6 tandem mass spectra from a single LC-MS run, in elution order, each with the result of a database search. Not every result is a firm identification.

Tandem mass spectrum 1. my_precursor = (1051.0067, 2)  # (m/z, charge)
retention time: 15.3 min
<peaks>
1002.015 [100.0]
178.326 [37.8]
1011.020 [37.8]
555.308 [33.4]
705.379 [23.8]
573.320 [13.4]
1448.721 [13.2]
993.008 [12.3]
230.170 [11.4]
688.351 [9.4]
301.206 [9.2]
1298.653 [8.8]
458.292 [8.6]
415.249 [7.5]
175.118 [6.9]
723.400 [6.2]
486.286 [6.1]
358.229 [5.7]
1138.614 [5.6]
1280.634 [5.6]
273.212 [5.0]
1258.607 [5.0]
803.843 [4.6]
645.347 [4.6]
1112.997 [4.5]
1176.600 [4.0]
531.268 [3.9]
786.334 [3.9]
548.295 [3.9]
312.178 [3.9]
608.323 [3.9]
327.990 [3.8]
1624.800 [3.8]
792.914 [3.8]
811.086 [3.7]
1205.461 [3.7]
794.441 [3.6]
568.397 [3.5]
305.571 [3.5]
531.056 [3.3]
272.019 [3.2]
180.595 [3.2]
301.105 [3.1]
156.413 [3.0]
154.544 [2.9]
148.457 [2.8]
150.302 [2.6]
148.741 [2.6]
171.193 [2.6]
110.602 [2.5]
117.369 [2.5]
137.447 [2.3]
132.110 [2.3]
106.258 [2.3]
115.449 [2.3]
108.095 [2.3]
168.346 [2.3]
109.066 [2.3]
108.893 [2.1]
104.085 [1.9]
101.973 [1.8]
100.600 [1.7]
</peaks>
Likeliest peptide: [+229.1629]-AGGAS[+79.9663]PAASSTTQPPAQHR (confidence 0.99)
Mods: a TMT 6/10/11-plex tag on the N-terminus and phosphorylation on S5
Precursor error: +1.7 ppm
Explained peaks: y(1) at 175.118, intact tag at 230.170, a(1) at 273.212, b(1) at 301.206, y(2) at 312.178, b(2) at 358.229, b(3) at 415.249, a(4) at 458.292, b(4) at 486.286, internal PPAQH at 531.268, b(5)-H3PO4 at 555.308, y(5) at 608.323, y(6)-NH3 at 688.351, y(6) at 705.379, b(7)-H3PO4 at 723.400, b(8)-H3PO4 at 794.441, p-H3PO4 2+ at 1002.015, y(12) at 1280.634, b(13)-H3PO4 at 1298.653, y(14) at 1448.721

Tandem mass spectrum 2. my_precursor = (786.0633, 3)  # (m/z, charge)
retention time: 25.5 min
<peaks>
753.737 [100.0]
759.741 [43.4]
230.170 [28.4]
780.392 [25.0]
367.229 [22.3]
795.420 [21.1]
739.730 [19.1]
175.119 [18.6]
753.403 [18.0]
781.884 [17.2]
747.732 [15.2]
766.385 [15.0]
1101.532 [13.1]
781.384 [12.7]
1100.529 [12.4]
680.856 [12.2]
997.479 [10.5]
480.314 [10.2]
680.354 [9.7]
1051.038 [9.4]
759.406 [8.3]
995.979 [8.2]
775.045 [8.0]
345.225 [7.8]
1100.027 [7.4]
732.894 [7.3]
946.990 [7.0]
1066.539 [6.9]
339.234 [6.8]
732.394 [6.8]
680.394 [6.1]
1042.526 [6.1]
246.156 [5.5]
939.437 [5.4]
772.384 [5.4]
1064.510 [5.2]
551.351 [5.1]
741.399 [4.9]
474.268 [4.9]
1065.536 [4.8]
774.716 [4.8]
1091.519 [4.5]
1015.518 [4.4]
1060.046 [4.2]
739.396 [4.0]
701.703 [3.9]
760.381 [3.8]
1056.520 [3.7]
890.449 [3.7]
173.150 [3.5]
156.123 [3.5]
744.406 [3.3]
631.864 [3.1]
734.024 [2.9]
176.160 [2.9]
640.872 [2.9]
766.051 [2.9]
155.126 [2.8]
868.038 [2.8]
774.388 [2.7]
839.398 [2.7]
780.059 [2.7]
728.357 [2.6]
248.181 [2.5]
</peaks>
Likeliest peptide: [+229.1629]-HIAEDSDRK[+229.1629]Y[+79.9663]EEVAR (confidence 0.95) / [+229.1629]-HIAEDS[+79.9663]DRK[+229.1629]YEEVAR (confidence 0.05)
Mods: a TMT 6/10/11-plex tag on the N-terminus, a TMT 6/10/11-plex tag on K9 and phosphorylation on Y10
Precursor error: +2.3 ppm
Explained peaks (first sequence): y(1) at 175.119, intact tag at 230.170, y(2) at 246.156, a(1) at 339.234, y(3) at 345.225, b(1) at 367.229, y(4) at 474.268, b(2) at 480.314, b(3) at 551.351, y(8) 2+ at 680.354, b(4) at 680.394, y(8) 2+ isotope at 680.856, p-H3PO4 3+ at 753.403, y(10)-H2O 2+ at 772.384, p-H2O 3+ at 780.059, p-NH3 3+ at 780.392, y(10) 2+ at 781.384, y(10) 2+ isotope at 781.884, b(5) at 795.420, b(7) at 997.479

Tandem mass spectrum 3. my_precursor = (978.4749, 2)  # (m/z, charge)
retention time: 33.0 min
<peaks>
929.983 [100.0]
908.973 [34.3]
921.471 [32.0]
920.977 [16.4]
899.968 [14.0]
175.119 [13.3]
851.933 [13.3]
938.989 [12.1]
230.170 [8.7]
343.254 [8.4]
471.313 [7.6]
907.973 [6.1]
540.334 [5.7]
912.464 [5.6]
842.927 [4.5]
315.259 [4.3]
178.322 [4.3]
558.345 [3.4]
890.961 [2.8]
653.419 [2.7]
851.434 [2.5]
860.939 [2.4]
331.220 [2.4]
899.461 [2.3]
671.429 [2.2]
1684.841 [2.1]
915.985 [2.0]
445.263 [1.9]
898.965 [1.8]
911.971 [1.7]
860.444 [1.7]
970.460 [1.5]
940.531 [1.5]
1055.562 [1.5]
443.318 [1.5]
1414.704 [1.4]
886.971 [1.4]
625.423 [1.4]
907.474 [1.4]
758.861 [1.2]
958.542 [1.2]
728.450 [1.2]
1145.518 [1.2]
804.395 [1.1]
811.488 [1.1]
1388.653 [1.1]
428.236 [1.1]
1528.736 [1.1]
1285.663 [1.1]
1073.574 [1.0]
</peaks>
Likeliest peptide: [+229.1629]-LQSIGTENT[+79.9663]EENRR (confidence 0.75) / [+229.1629]-LQSIGT[+79.9663]ENTEENRR (confidence 0.20)
Explained peaks (first sequence): y(1) at 175.119, intact tag at 230.170, a(1) at 315.259, y(2) at 331.220, b(1) at 343.254, y(3)-NH3 at 428.236, a(2) at 443.318, y(3) at 445.263, b(2) at 471.313, b(3)-H2O at 540.334, b(3) at 558.345, b(4)-H2O at 653.419, b(4) at 671.429, b(5) at 728.450, b(6)-H2O at 811.488, b(7)-H2O at 940.531, b(7) at 958.542, b(8)-NH3 at 1055.562

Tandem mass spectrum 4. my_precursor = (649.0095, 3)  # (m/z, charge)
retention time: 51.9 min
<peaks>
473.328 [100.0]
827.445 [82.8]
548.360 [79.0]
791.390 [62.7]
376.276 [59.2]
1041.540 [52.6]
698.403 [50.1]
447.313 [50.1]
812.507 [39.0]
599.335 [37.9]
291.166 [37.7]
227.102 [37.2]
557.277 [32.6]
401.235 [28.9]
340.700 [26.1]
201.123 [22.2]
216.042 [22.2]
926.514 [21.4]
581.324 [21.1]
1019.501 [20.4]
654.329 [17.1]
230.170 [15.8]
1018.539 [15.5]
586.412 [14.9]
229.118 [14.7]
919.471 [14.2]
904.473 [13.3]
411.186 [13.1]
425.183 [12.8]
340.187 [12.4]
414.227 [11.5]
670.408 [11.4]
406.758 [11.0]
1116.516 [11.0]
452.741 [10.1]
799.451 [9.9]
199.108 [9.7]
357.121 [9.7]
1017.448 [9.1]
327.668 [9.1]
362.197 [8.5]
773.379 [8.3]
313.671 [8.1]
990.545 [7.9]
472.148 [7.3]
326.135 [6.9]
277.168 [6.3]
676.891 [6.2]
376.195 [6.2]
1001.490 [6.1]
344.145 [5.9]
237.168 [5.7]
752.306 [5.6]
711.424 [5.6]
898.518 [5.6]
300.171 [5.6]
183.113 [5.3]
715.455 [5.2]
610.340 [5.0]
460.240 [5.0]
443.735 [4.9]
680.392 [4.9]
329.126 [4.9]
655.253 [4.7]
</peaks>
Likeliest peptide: [+229.1629]-GNPTVEVDLY[+79.9663]TAK[+229.1629] (confidence 0.99)
Mods: a TMT 6/10/11-plex tag on the N-terminus, phosphorylation on Y10 and a TMT 6/10/11-plex tag on K13
Precursor error: +2.9 ppm
Explained peaks: internal TV-H2O at 183.113, internal PT at 199.108, internal TV at 201.123, immonium Y(ph) at 216.042, internal VE at 229.118, intact tag at 230.170, internal EVD-H2O at 326.135, internal LY[+79.9663]-CO at 329.126, internal EVD at 344.145, internal LY[+79.9663] at 357.121, y(1) at 376.276, b(2) at 401.235, y(5)-H2O 2+ at 443.735, y(2) at 447.313, y(5) 2+ at 452.741, internal DLY[+79.9663] at 472.148, y(3) at 548.360, b(4)-H2O at 581.324, b(4) at 599.335, a(5) at 670.408, b(5)-H2O at 680.392, b(5) at 698.403, y(4)-H2O at 773.379, y(4) at 791.390, a(6) at 799.451, b(6) at 827.445, a(7) at 898.518, y(5) at 904.473, b(7) at 926.514, y(6)-H2O at 1001.490, y(6) at 1019.501, b(8) at 1041.540

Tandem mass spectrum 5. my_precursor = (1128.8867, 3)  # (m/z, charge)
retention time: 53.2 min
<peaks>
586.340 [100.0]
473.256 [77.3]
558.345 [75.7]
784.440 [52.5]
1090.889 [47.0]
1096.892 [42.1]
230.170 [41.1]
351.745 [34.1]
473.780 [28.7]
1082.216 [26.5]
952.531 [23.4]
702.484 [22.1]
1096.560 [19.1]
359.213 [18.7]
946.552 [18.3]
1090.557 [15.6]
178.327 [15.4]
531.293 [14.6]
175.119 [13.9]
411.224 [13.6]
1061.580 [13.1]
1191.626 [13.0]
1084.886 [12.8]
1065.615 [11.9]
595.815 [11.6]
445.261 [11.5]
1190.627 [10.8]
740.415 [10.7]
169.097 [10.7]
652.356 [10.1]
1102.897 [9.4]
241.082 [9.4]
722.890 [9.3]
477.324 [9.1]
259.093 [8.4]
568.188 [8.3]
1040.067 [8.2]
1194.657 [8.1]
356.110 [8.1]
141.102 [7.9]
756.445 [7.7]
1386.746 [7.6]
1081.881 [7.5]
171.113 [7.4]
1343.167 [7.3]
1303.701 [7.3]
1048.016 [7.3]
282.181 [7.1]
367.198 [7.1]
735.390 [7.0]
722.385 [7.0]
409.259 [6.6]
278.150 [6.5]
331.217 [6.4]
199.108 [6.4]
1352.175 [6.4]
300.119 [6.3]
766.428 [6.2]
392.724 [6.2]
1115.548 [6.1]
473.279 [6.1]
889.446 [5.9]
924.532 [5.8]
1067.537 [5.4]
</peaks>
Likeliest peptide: [+229.1629]-ENIPTPALESTESSNTT[+79.9663]IEDEDVK[+229.1629]AR (confidence 0.45) / [+229.1629]-ENIPTPALES[+79.9663]TESSNTTIEDEDVK[+229.1629]AR (confidence 0.15) / [+229.1629]-ENIPTPALESTES[+79.9663]SNTTIEDEDVK[+229.1629]AR (confidence 0.10) / [+229.1629]-ENIPTPALESTESS[+79.9663]NTTIEDEDVK[+229.1629]AR (confidence 0.10)
Explained peaks (first sequence): internal PA-CO at 141.102, internal PA at 169.097, internal PT-CO at 171.113, y(1) at 175.119, internal PT at 199.108, intact tag at 230.170, internal PAL at 282.181, a(1) at 331.217, y(4) 2+ at 351.745, b(1) at 359.213, internal PTPA at 367.198, y(5) 2+ at 409.259, internal PALE at 411.224, a(2) at 445.261, b(2) at 473.256, y(6) 2+ at 473.780, y(7) 2+ at 531.293, a(3) at 558.345, b(3) at 586.340, y(8) 2+ at 595.815, y(9) 2+ at 652.356, y(4) at 702.484, a(5) at 756.445, b(5)-H2O at 766.428, b(5) at 784.440, a(7) at 924.532, y(6) at 946.552, b(7) at 952.531, y(7) at 1061.580, b(8) at 1065.615, y(8) at 1190.627, y(8) isotope at 1191.626, b(9) at 1194.657, y(9) at 1303.701, y(10)-H3PO4 at 1386.746

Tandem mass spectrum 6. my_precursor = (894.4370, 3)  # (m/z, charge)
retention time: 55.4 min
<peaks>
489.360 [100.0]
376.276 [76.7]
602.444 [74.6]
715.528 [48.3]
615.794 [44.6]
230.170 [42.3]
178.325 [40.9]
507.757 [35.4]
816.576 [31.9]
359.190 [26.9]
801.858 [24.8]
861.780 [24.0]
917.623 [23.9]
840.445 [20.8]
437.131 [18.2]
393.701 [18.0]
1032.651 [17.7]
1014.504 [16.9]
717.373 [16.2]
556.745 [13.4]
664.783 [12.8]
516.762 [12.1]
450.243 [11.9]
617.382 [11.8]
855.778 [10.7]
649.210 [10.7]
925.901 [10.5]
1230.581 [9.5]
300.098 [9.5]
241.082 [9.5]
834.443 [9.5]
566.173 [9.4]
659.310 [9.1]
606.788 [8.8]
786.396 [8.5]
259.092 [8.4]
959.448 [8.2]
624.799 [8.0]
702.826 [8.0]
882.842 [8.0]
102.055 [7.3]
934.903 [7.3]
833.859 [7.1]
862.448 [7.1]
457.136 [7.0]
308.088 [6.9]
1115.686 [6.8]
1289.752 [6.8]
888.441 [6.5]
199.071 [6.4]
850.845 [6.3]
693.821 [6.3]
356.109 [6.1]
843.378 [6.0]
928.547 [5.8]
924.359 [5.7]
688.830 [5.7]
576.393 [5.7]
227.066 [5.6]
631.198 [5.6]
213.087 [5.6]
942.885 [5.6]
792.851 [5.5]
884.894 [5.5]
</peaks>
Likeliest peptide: [+229.1629]-ERSDS[+79.9663]LDTDSSM[+15.9949]DTTLILK[+229.1629] (confidence 0.99)
Mods: a TMT 6/10/11-plex tag on the N-terminus, phosphorylation on S5, oxidation on M12 and a TMT 6/10/11-plex tag on K19
Precursor error: -1.1 ppm
Explained peaks: immonium E at 102.055, intact tag at 230.170, b(4) 2+ at 359.190, y(1) at 376.276, b(5)-H3PO4 2+ at 393.701, internal DSSM[+15.9949] at 437.131, b(6)-H3PO4 2+ at 450.243, y(2) at 489.360, b(7)-H3PO4 2+ at 507.757, b(7) 2+ at 556.745, y(3) at 602.444, b(9)-H3PO4 2+ at 615.794, b(10)-H3PO4 2+ at 659.310, b(9) 2+ at 664.783, b(11)-H3PO4 2+ at 702.826, y(4) at 715.528, b(4) at 717.373, b(5)-H3PO4 at 786.396, y(5) at 816.576, b(13)-H3PO4 2+ at 833.859, p-H3PO4 3+ at 861.780, b(13) 2+ at 882.842, p-H2O 3+ at 888.441, y(6) at 917.623, b(14)-H2O 2+ at 924.359, b(15)-H3PO4 2+ at 934.903, b(7)-H3PO4 at 1014.504, y(7) at 1032.651, y(8)-CH4SO at 1115.686, b(9)-H3PO4 at 1230.581, y(10)-CH4SO at 1289.752

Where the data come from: The sample material stems from Mus musculus. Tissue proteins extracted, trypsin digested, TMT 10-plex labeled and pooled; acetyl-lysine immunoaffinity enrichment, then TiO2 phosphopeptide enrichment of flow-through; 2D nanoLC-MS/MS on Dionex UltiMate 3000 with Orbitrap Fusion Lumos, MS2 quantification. The sample was digested using trypsin. Source instrument: Orbitrap Fusion Lumos.